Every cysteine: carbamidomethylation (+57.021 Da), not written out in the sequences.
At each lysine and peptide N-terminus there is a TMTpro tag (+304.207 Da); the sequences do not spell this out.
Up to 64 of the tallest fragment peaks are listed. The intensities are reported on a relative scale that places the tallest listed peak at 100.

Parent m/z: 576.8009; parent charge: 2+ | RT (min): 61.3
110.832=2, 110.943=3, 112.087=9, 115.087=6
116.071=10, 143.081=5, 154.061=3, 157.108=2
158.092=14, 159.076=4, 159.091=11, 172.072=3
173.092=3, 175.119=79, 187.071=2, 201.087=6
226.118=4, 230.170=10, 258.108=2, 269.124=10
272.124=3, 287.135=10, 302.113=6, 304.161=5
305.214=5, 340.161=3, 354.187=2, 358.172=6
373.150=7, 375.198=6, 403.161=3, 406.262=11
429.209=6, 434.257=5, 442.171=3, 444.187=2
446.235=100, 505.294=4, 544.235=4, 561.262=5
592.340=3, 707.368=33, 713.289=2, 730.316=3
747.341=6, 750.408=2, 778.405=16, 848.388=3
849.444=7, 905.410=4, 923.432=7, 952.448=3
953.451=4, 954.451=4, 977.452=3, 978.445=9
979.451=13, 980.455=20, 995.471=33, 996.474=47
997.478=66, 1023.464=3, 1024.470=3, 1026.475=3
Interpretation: TWDAAER
Reliability: 0.99
Other candidates: none found
Formula: C44[13C]7H78N12[15N]2O16; Error: -2.0 ppm; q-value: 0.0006; Taxon: Homo sapiens
Interpreted peaks: 175.119 -> y1, 304.161 -> y2, 375.198 -> y3, 446.235 -> y4, 561.262 -> y5, 747.341 -> y6, 406.262 -> b1, 592.340 -> b2, 707.368 -> b3, 778.405 -> b4, 849.444 -> b5, 157.108 -> y1-H2O, 158.092 -> y1-NH3, 287.135 -> y2-NH3, 358.172 -> y3-NH3, 429.209 -> y4-NH3, 544.235 -> y5-NH3, 730.316 -> y6-NH3, 750.408 -> a4, 115.087 -> internal-AA-CO, 143.081 -> internal-AA, 159.076 -> internal-DA-CO, 173.092 -> internal-AE-CO, 187.071 -> internal-DA, 201.087 -> internal-AE, 258.108 -> internal-DAA, 272.124 -> internal-AAE, 302.113 -> internal-WD, 373.150 -> internal-WDA, 444.187 -> internal-WDAA, 112.087 -> imm. R-NH3, 159.091 -> imm. W, 305.214 -> tag ion

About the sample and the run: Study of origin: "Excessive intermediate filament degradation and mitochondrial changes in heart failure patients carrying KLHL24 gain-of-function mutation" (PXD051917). Source species: Homo sapiens. The enzyme used for digestion was trypsin. The spectra come from Orbitrap Exploris 480, and fragmentation was by HCD.